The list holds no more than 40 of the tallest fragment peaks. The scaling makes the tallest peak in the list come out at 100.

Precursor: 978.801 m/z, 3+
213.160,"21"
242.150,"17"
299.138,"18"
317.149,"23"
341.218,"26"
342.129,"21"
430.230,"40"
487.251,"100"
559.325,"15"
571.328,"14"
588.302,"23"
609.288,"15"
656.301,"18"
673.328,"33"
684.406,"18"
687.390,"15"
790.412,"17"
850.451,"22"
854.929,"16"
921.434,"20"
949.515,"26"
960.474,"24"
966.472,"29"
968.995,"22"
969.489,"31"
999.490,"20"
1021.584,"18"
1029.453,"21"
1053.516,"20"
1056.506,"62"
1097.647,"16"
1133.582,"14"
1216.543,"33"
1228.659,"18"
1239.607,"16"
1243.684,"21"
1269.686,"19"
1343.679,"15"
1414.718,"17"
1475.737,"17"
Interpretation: VLQAFQYVQSNPDEVC[Carbamidomethyl]PANWTPGE[Carbamidomethyl]K, unlikely; alternatively VLQAFQYVQSNPDEVC[Carbamidomethyl]PANWTPGEK[Carbamidomethyl], unlikely
The fragments leave the site open.
Identified fragments, assuming the first: y4 at 487.251; y5 at 588.302; y9 at 1056.506; y10 at 1216.543; b2 at 213.160; b3 at 341.218; b5 at 559.325; b6 at 687.390; b7 at 850.451; b8 at 949.515; int PDE at 342.129

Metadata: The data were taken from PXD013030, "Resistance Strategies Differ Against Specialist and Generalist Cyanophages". Sample conditions: organism: Synechococcus; treatment: cyanophage infection. Proteolytic enzyme: trypsin. Acquisition: HCD on Q Exactive.